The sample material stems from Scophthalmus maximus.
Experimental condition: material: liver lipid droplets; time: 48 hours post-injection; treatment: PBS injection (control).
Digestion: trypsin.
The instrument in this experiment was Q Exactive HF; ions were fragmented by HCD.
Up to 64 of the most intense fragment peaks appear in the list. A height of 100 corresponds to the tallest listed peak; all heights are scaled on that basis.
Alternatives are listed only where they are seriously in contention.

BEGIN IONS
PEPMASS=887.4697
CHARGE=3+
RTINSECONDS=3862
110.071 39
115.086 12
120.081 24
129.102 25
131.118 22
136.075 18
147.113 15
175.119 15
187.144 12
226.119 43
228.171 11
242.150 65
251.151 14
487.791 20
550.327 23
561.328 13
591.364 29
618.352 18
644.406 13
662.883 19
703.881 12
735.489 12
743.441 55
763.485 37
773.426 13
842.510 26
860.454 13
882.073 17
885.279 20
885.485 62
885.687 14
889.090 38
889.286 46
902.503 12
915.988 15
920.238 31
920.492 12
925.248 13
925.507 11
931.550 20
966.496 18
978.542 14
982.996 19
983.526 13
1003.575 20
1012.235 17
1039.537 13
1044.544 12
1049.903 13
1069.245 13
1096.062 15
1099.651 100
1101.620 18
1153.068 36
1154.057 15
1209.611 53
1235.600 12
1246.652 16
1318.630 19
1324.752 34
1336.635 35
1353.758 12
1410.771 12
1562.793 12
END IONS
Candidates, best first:
#1 HLLVQPDTDSETPQPASSLLTAALR (good)
Calculated monoisotopic mass: 2659.3817 Da
Intensity explained: 26%
Backbone bonds with an ion: 8 of 24
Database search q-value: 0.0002
Neutral mass: 2659.387 Da
Ion assignments: H immonium (110.071), y1 (175.119), b2 (251.151), y11^2 (550.327), b5 (591.364), y6 (644.406), y13^2 (662.883), y18-H2O^2 (920.492), y9 (931.550), y11 (1099.651), b11 (1235.600), b12-H2O (1318.630), y13 (1324.752), b12 (1336.635)